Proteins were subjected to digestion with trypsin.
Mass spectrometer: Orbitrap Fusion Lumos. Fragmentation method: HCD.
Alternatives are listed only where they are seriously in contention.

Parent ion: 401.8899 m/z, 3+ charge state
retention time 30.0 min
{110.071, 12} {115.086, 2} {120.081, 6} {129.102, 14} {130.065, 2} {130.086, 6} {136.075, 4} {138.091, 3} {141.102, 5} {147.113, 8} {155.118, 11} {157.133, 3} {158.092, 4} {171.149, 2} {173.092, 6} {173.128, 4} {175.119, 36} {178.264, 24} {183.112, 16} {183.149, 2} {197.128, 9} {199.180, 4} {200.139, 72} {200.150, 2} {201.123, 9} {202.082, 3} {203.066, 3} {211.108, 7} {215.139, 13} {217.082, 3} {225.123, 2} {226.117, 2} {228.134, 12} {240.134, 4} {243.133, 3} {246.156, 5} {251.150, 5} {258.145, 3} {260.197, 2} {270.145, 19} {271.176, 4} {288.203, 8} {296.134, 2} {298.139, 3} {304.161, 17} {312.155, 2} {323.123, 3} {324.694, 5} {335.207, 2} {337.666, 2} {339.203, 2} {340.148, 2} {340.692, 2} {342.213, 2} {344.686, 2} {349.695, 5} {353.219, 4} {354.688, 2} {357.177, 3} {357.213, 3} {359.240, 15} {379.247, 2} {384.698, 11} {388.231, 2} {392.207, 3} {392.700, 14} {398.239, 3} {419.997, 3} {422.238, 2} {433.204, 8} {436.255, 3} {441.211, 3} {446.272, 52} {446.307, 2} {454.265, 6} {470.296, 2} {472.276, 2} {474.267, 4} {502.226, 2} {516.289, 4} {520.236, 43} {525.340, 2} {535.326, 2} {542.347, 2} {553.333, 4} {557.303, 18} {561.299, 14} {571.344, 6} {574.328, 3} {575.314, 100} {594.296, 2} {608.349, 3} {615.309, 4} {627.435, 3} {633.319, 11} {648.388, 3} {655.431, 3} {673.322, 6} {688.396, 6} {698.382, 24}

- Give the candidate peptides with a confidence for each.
  EKLTVLSEER
Probability correct: 0.99
Could also be: none close

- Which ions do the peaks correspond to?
  158.092 (y(1)-NH3), 175.119 (y(1)), 240.134 (b(2)-H2O), 258.145 (b(2)), 304.161 (y(2)), 353.219 (b(3)-H2O), 433.204 (y(3)), 454.265 (b(4)-H2O), 472.276 (b(4)), 502.226 (y(4)-H2O), 520.236 (y(4)), 553.333 (b(5)-H2O), 571.344 (b(5)), 615.309 (y(5)-H2O), 633.319 (y(5))

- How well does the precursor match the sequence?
  With a calculated m/z of 401.8908, the error comes to -2.3 ppm.